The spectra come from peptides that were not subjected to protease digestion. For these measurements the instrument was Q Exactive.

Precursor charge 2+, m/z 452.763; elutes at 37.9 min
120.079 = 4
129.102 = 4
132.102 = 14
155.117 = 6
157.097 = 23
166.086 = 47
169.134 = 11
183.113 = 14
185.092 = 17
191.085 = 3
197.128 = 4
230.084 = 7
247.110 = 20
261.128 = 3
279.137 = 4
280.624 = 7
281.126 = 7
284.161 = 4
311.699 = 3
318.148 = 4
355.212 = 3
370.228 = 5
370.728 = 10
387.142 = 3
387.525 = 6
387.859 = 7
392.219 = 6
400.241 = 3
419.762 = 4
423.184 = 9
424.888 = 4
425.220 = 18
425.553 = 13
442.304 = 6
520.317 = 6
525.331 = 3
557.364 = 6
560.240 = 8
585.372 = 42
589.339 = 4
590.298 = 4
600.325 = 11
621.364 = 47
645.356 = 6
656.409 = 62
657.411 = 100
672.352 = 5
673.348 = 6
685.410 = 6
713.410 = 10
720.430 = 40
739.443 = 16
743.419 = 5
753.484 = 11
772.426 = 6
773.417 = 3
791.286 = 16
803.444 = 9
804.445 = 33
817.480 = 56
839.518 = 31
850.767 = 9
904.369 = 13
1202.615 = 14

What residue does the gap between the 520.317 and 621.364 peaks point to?
The separation is 101.047, consistent with threonine (T) at residue mass 101.048.

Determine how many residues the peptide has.
It has 8 residues.

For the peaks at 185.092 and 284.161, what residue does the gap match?
The two peaks differ by 99.069; this matches valine (V), residue mass 99.068.

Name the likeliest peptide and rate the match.
SPVTKIM[Oxidation]L, firm, 99%

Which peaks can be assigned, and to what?
132.102 y1 | 279.137 y2 | 392.219 y3 | 520.317 y4 | 621.364 y5 | 720.430 y6 | 817.480 y7 | 185.092 b2 | 284.161 b3 | 773.417 b7 | 261.128 y2-H2O | 557.364 y5-CH4SO | 753.484 y7-CH4SO | 400.241 y7-H2O²⁺ | 157.097 a2 | 442.304 VTKI internal

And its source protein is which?
BTB/POZ domain-containing protein KCTD3 (KCTD3, Q9Y597), residues 422 to 429; it is shared, with other genes numbering 1.